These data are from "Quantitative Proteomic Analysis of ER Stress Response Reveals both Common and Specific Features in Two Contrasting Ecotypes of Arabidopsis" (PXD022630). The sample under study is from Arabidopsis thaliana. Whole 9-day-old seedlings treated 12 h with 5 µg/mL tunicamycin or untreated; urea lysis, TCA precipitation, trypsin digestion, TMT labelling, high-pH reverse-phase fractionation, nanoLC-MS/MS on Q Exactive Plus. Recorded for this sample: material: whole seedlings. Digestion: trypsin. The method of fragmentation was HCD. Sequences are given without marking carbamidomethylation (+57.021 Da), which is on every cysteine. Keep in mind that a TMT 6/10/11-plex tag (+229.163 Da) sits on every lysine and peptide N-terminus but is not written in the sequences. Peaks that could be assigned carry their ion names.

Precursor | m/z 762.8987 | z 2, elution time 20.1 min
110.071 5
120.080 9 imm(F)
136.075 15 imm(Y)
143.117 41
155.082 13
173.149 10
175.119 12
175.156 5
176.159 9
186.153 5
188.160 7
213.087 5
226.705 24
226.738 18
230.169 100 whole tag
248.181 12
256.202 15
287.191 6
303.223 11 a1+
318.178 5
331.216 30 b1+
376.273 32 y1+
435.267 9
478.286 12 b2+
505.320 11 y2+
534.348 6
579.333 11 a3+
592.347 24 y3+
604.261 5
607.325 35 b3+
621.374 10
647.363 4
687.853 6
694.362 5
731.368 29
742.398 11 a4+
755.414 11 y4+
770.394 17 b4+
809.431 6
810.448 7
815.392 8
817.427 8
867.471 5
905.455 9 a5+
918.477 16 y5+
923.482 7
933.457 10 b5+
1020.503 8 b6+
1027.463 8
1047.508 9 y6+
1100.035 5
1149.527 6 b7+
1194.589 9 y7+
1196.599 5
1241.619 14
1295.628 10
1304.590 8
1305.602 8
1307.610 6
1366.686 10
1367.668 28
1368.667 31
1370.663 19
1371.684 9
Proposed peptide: TFEYYSEK (prob. 99%)
Molecular formula: C66[13C]8H107N11[15N]2O21
Intensity explained: 46%
Backbone bonds with an ion: 7 of 7
Precursor neutral mass: 1523.783 Da